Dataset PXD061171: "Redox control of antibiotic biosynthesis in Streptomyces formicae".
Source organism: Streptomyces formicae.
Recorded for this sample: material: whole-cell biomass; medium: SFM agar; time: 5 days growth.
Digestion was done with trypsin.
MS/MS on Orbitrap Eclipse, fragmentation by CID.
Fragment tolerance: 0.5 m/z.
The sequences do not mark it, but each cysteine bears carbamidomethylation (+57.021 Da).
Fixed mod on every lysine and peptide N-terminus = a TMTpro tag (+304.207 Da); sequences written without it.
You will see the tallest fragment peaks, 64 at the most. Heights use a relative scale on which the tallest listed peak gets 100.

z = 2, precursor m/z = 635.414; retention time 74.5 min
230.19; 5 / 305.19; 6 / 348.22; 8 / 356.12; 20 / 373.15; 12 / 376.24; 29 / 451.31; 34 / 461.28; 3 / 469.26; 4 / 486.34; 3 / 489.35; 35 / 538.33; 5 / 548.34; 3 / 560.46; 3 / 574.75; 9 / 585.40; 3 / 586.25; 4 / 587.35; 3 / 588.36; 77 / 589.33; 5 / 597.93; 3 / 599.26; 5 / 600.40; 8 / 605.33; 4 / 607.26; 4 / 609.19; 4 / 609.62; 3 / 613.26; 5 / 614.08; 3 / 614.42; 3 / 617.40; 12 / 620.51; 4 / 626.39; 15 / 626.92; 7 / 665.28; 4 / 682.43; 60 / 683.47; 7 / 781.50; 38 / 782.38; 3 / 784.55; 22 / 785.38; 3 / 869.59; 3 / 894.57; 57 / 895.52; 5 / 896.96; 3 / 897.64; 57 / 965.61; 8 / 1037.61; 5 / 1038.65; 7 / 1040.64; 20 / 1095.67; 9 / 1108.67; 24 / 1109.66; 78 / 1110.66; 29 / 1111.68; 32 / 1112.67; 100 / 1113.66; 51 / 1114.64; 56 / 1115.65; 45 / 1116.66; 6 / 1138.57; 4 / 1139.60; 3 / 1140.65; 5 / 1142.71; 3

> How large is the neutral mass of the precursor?
With 1.00728 as the proton mass, (m/z − 1.00728) × 2 = 1268.813 Da.

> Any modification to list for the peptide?
No modifications to list.

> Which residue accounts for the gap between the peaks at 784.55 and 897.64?
The residue matching the gap of 113.09 is leucine or isoleucine (L/I), residue mass 113.08.

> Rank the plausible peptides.
AIVPVLPTR 0.99

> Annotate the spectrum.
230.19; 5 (none) / 305.19; 6 (none) / 348.22; 8 (a1+) / 356.12; 20 (y3-NH3+) / 373.15; 12 (y3+) / 376.24; 29 (b1+) / 451.31; 34 (none) / 461.28; 3 (a2+) / 469.26; 4 (y4-NH3+) / 486.34; 3 (y4+) / 489.35; 35 (b2+) / 538.33; 5 (none) / 548.34; 3 (none) / 560.46; 3 (a3+) / 574.75; 9 (none) / 585.40; 3 (y5+) / 586.25; 4 (none) / 587.35; 3 (none) / 588.36; 77 (b3+) / 589.33; 5 (b3+ M+1) / 597.93; 3 (none) / 599.26; 5 (none) / 600.40; 8 (none) / 605.33; 4 (none) / 607.26; 4 (none) / 609.19; 4 (none) / 609.62; 3 (none) / 613.26; 5 (none) / 614.08; 3 (none) / 614.42; 3 (none) / 617.40; 12 (none) / 620.51; 4 (none) / 626.39; 15 (p-H2O++) / 626.92; 7 (none) / 665.28; 4 (none) / 682.43; 60 (y6+) / 683.47; 7 (y6+ M+1) / 781.50; 38 (y7+) / 782.38; 3 (y7+ M+1) / 784.55; 22 (b5+) / 785.38; 3 (b5+ M+1) / 869.59; 3 (a6+) / 894.57; 57 (y8+) / 895.52; 5 (y8+ M+1) / 896.96; 3 (none) / 897.64; 57 (b6+) / 965.61; 8 (none) / 1037.61; 5 (none) / 1038.65; 7 (none) / 1040.64; 20 (none) / 1095.67; 9 (b8+) / 1108.67; 24 (none) / 1109.66; 78 (none) / 1110.66; 29 (none) / 1111.68; 32 (none) / 1112.67; 100 (none) / 1113.66; 51 (none) / 1114.64; 56 (none) / 1115.65; 45 (none) / 1116.66; 6 (none) / 1138.57; 4 (none) / 1139.60; 3 (none) / 1140.65; 5 (none) / 1142.71; 3 (none)

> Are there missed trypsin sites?
The peptide contains none.

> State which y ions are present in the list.
y3, y4, y5, y6, y7 and y8.

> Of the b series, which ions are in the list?
b1, b2, b3, b5, b6 and b8.

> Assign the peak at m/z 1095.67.
The peak at m/z 1095.67 belongs to b8+, i.e. the first 8 residues (AIVPVLPT), charge 1+.